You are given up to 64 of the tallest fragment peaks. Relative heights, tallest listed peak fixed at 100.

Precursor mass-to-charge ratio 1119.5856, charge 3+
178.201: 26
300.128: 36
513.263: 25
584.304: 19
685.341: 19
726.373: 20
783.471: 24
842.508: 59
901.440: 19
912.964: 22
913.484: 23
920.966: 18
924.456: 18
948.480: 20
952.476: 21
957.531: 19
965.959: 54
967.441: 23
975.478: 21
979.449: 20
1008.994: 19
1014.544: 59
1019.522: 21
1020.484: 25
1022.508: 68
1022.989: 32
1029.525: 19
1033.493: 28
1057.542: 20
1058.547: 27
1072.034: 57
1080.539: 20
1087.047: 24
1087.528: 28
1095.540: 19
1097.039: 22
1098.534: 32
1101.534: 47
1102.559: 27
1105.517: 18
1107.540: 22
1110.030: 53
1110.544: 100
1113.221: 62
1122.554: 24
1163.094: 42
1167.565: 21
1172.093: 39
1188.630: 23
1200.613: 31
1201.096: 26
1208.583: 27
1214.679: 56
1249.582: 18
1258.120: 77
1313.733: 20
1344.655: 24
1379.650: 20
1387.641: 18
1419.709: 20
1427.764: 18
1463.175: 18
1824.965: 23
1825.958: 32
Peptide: SPGC(+57.02)RPLPSAGSPTPTTHEIVTVGDPLLSSGLR (0.90)
Modifications: carbamidomethylation on C4
Chemical formula: C144H238N42O48S
Calculated mass: 3355.7194 Da
Precursor neutral mass: 3355.735 Da
Peak labels:
* 842.508 = y8+
* 901.440 = b18++
* 952.476 = b9+
* 957.531 = y9+
* 965.959 = b19++
* 1014.544 = y10+
* 1022.508 = b20++
* 1072.034 = b21++
* 1080.539 = b11+
* 1122.554 = b22++
* 1163.094 = b23-H2O++
* 1167.565 = b12+
* 1172.093 = b23++
* 1200.613 = b24++
* 1214.679 = y12+
* 1249.582 = b25-NH3++
* 1258.120 = b25++
* 1313.733 = y13+
* 1419.709 = b28++

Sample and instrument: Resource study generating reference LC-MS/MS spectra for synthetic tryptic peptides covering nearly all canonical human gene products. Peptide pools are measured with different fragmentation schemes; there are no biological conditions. Experimental condition: run type: standard. These are HCD spectra. Source: synthetic peptides.